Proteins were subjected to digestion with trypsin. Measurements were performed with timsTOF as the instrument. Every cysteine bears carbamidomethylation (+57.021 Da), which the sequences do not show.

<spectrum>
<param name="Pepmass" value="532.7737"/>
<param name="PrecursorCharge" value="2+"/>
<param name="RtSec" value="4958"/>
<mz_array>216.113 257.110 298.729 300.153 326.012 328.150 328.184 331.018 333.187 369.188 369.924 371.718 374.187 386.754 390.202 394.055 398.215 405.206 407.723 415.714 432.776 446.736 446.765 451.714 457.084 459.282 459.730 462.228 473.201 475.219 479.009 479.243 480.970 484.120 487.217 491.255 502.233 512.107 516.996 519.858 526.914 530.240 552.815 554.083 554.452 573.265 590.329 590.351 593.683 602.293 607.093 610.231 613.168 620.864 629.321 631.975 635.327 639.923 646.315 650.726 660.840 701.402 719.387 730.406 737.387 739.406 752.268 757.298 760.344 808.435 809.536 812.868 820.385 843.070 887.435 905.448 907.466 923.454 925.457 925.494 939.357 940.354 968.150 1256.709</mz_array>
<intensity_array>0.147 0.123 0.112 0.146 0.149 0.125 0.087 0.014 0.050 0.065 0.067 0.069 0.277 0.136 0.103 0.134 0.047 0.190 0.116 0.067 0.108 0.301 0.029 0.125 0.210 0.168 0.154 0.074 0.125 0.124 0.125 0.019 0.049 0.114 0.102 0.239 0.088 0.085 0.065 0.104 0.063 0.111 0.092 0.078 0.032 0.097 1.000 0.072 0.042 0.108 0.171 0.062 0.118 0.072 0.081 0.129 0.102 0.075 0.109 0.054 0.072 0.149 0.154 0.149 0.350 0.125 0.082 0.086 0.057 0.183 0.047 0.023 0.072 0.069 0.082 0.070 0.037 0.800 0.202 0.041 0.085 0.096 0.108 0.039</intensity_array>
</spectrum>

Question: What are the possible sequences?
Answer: (ac)-VDAFVGTWK
Match probability: 99%

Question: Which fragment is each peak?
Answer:
- y2, 333.19
- y4, 491.26
- y5, 590.33
- y6, 737.39
- y7, 808.44
- y8, 923.45
- y8^2+, 462.23
- b2, 257.11
- b3, 328.15
- b4, 475.22
- y6-18, 719.39
- y8-18, 905.45
- a3, 300.15
- internal-FVGT, 405.21

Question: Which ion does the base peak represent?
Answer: m/z 590.329: y5, the last 5 residues (VGTWK), charge 1+.

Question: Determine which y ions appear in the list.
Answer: y2, y4, y5, y6, y7 and y8.